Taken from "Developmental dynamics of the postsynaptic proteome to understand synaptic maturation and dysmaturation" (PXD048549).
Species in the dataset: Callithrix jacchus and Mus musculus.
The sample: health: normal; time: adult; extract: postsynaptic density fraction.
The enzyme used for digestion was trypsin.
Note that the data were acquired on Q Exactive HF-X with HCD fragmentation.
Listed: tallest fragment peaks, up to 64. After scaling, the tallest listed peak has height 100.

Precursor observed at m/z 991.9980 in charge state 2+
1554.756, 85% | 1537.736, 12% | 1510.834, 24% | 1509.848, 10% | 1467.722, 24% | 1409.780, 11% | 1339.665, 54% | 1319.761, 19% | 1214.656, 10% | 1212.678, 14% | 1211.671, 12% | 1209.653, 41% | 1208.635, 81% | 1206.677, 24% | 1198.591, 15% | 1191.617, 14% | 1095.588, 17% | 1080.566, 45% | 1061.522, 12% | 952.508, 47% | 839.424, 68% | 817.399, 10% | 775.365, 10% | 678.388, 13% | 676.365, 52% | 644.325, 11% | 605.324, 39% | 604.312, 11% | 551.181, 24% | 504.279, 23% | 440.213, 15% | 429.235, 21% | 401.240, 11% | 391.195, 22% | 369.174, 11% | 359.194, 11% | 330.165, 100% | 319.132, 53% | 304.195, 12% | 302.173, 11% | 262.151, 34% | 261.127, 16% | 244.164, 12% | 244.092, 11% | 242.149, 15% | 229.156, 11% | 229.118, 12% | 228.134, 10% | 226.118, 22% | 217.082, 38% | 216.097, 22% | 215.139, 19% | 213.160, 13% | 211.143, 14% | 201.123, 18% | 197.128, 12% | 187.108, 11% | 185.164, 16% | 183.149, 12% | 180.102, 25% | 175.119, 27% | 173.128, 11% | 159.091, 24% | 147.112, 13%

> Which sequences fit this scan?
TDLVSQMQQLYATLESR
Probability correct: 99%

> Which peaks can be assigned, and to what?
175.119 y1, 262.151 y2, 391.195 y3, 504.279 y4, 605.324 y5, 676.365 y6, 839.424 y7, 952.508 y8, 1080.566 y9, 1208.635 y10, 1339.665 y11, 1467.722 y12, 1554.756 y13, 217.082 b2, 330.165 b3, 429.235 b4, 644.325 b6, 775.365 b7, 1537.736 y13-NH3, 302.173 a3, 401.240 a4, 185.164 int LV-CO, 187.108 int VS, 197.128 int TL-H2O, 201.123 int DL-CO, 213.160 int LV, 215.139 int TL, 216.097 int SQ, 229.118 int DL, 242.149 int QL